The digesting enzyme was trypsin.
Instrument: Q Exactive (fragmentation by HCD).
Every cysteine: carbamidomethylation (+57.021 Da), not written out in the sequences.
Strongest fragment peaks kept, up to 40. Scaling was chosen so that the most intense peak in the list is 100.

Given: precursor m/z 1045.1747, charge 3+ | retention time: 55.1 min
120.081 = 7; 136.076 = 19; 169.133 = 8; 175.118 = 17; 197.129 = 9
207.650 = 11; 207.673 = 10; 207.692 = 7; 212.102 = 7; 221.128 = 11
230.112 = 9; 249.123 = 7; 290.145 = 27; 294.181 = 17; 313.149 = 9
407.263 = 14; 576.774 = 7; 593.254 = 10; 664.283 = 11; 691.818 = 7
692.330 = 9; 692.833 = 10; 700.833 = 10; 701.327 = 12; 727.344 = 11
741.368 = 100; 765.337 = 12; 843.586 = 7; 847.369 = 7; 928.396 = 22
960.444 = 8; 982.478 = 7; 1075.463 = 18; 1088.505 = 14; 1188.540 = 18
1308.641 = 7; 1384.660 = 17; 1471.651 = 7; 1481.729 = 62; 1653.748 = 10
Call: TFSPYHNIQTQTAYPPVLFYTATSDDR (firm)
Chemical formula: C143H205N35O45
Calculated monoisotopic mass: 3132.4829 Da
Precursor error: +6.2 ppm
Share of listed intensity explained: 83%
Backbone bonds with an ion: 14 of 26
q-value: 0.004
Residues the ladder does not order: T1-F2, S3-N7, T10-Y14, P16-V17, T23-D25
Peak identities:
* 120.08 = imm(F)
* 136.08 = imm(Y)
* 169.13 = internal PV-CO
* 175.12 = y1
* 197.13 = internal PV
* 212.10 = internal QT-H2O
* 221.13 = a2
* 230.11 = internal QT
* 249.12 = b2
* 290.15 = y2
* 294.18 = internal PPV
* 407.26 = internal PPVL
* 593.25 = y5
* 664.28 = y6
* 692.83 = y12(2+)
* 700.83 = b12-H2O(2+)
* 701.33 = b12-NH3(2+)
* 741.37 = y13(2+)
* 765.34 = y7
* 847.37 = b7
* 928.40 = y8
* 960.44 = b8
* 1075.46 = y9
* 1088.51 = b9
* 1188.54 = y10
* 1384.66 = y12
* 1471.65 = b26-NH3(2+)
* 1481.73 = y13